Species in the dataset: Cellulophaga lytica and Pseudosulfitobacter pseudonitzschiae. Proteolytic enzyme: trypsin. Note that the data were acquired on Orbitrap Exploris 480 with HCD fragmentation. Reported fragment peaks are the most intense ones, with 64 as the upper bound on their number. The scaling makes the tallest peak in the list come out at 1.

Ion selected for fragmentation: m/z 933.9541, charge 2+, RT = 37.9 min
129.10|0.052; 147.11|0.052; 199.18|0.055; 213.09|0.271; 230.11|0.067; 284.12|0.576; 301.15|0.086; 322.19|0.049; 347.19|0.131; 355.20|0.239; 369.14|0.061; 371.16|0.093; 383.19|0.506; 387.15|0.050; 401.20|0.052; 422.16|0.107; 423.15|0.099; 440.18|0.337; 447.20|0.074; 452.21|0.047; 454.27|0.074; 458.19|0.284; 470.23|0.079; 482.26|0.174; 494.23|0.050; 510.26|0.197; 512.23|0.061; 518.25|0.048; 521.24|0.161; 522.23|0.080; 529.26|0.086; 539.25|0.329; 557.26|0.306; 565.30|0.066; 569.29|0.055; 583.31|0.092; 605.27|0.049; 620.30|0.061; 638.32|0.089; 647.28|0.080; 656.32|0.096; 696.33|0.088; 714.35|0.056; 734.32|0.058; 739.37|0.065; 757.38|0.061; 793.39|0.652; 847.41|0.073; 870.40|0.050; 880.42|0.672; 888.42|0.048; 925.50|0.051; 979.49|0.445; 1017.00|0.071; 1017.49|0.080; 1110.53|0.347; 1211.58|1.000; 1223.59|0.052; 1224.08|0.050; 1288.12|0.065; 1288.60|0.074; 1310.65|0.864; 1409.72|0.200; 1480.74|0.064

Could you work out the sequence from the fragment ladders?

In neutral form, the 2+ precursor at m/z 933.9541 has a mass of 1865.894 Da.

y series from the C-terminal end, starting value H2O + H+ (19.018):
y1 147.11: +128.09 = K
y3 347.19: +200.08 = a gap that could be A + E, or C + P
y4 510.26: +163.07 = Y
y5 696.33: +186.07 = W
y6 793.39: +97.06 = P
y7 880.42: +87.03 = S
y8 979.49: +99.07 = V
y9 1110.53: +131.04 = M
y10 1211.58: +101.05 = T
y11 1310.65: +99.07 = V
y12 1409.72: +99.07 = V
y13 1480.74: +71.02 = A
Last y ion to MH+: 386.16 = unidentified residues

b ions, from the N-terminus, starting at a proton (1.007):
b 387.15: +386.14 = unidentified residues
b 458.19: +71.04 = A
b 557.26: +99.07 = V
b 656.32: +99.06 = V
b 757.38: +101.06 = T
b 888.42: +131.04 = M

Sequence with mass gaps: [gap 386.14]AVVTMVSPWY[gap 200.08]K.

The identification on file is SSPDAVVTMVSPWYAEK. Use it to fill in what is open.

386.14 = SSPD (calculated 386.144)
200.08 = AE (calculated 200.080)
Calculated mass 1865.887 Da; observed 1865.894 Da.

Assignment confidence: 0.99
Peak identities: y10 1211.58, y11 1310.65, y7 880.42, y6 793.39, int PDA 284.12, int PDAV 383.19, y8 979.49, y9 1110.53, b5-H2O 440.18, b6-H2O 539.25, b6 557.26, b5 458.19, int PD 213.09, y12 1409.72, y4 510.26, int PDAVV 482.26, y3 347.19, b7 656.32, int PDAVVT 583.31, b7-H2O 638.32, y5 696.33, a6 529.26, int PWYAE 647.28, int PWY 447.20, b8-H2O 739.37, y13 1480.74, b4-H2O 369.14, b8 757.38, y1-H2O 129.10, y1 147.11, b9-H2O 870.40, b4 387.15, b9 888.42